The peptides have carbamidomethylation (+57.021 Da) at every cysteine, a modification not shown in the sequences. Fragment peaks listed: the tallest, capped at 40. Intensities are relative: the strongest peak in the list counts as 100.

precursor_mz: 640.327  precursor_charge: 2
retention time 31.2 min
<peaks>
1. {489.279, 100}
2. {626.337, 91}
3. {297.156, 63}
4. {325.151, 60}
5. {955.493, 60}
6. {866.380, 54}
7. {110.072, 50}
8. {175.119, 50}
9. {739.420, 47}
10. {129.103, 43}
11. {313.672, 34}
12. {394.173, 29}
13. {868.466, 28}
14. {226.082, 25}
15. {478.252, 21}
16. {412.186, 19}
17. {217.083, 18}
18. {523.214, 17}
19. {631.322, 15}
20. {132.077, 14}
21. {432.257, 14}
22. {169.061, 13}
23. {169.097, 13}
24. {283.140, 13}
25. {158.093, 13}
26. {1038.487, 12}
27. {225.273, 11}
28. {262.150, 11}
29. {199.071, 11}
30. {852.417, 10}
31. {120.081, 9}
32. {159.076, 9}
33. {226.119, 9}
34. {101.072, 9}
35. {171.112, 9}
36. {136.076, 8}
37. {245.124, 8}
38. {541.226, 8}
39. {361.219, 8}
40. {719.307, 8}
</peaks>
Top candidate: AN(-17.03)GVSELHGAVSR
Certainty: leaning
Measured neutral mass: 1278.639 Da
Identified fragments:
<peaks>
1. {489.279, 100} "y5"
2. {626.337, 91} "y6"
3. {297.156, 63} "a4"
4. {325.151, 60} "b4"
5. {955.493, 60} "y9"
6. {866.380, 54} "?"
7. {110.072, 50} "imm H"
8. {175.119, 50} "y1"
9. {739.420, 47} "y7"
10. {129.103, 43} "?"
11. {313.672, 34} "y6 2+"
12. {394.173, 29} "b5-H2O"
13. {868.466, 28} "y8"
14. {226.082, 25} "b3"
15. {478.252, 21} "y9 2+"
16. {412.186, 19} "b5"
17. {217.083, 18} "int(SE)"
18. {523.214, 17} "b6-H2O"
19. {631.322, 15} "precursor-H2O 2+"
20. {132.077, 14} "?"
21. {432.257, 14} "y4"
22. {169.061, 13} "b2"
23. {169.097, 13} "?"
24. {283.140, 13} "?"
25. {158.093, 13} "y1-NH3"
26. {1038.487, 12} "?"
27. {225.273, 11} "?"
28. {262.150, 11} "y2"
29. {199.071, 11} "int(SE-H2O)"
30. {852.417, 10} "?"
31. {120.081, 9} "?"
32. {159.076, 9} "?"
33. {226.119, 9} "?"
34. {101.072, 9} "?"
35. {171.112, 9} "int(AV)"
36. {136.076, 8} "?"
37. {245.124, 8} "y2-NH3"
38. {541.226, 8} "b6"
39. {361.219, 8} "y3"
40. {719.307, 8} "?"
</peaks>

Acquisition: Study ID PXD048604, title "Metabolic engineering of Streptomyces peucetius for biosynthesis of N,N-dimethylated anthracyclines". Species: Streptomyces peucetius subsp. caesius. Proteins were subjected to digestion with trypsin. Peptides were fragmented with HCD and the spectra were recorded on Q Exactive HF.